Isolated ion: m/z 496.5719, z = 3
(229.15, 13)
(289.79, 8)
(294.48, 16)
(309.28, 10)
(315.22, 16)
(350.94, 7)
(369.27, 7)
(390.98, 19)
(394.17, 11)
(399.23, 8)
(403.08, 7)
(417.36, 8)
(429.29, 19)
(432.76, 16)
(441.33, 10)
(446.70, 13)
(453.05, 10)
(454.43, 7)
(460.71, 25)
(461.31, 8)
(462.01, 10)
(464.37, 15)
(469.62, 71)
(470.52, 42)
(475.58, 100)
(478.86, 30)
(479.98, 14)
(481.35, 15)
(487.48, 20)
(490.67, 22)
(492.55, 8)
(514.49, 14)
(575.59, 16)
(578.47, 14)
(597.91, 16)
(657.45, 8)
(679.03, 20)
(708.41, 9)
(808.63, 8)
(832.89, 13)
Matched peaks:
y4: 578.47
y4^2: 289.79
y7^2 +ETE: 469.62
y9^2 +EK: 597.91
y9^3: 399.23
b7-H2O^2: 446.70
b10^2 or y10-H2O^2: 657.45
precursor-H2O^3: 490.67
Plausible peptides: {"RHEKETEQM[Oxidation]QR": 0.95}
Modified residues: oxidation on M9
Elemental formula: C58H98N22O22S
Calculated monoisotopic mass: 1486.6947 Da
From protein: STE20-like serine/threonine-protein kinase (Slk, O54988)
Taxon: Mus musculus
Order not shown by the fragments: R1-H2, E3-K4, E5-E7, Q8-R11

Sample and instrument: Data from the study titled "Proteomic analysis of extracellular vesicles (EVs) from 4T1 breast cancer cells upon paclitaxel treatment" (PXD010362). The sample originates from Mus musculus. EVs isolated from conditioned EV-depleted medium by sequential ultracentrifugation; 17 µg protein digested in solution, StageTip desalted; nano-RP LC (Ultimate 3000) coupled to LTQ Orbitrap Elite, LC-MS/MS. Recorded for this sample: strain: 4T1; material: extracellular vesicles; treatment: paclitaxel; time: 72 h; medium: EV-depleted medium with 5% FBS. The measurements were made on LTQ Orbitrap Elite. MS2 resolution: low (0.5 m/z tolerance).